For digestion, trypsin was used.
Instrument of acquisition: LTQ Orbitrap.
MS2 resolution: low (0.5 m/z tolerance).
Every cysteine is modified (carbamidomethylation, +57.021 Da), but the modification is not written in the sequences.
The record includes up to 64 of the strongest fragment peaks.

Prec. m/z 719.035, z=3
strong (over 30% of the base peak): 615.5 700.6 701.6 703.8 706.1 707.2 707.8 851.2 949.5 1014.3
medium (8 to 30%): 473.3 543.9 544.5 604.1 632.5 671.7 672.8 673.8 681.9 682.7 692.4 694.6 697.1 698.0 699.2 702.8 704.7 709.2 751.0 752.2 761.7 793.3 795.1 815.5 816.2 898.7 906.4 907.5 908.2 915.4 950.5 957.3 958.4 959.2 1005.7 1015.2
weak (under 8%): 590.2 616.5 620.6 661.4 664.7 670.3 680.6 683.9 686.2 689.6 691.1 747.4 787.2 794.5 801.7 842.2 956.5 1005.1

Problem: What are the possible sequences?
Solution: KNVIAETGAGQHGVATATACAK [99%]

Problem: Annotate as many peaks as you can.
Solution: 543.9 (y11++) | 604.1 (b12++ or y6-NH3+) | 632.5 (b13++) | 681.9 (b14++) | 700.6 (y15++) | 751.0 (y16++) | 793.3 (y8+) | 794.5 (y8+ iso1) | 815.5 (y17++) | 851.2 (y18++) | 907.5 (y19++) | 949.5 (y10+) | 950.5 (y10+ iso1) | 957.3 (y20++) | 1014.3 (y21++)

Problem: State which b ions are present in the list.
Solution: b13 and b14.

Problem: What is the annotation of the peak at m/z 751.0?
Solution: m/z 751.0 is y16++: the last 16 residues (TGAGQHGVATATACAK), charge 2+.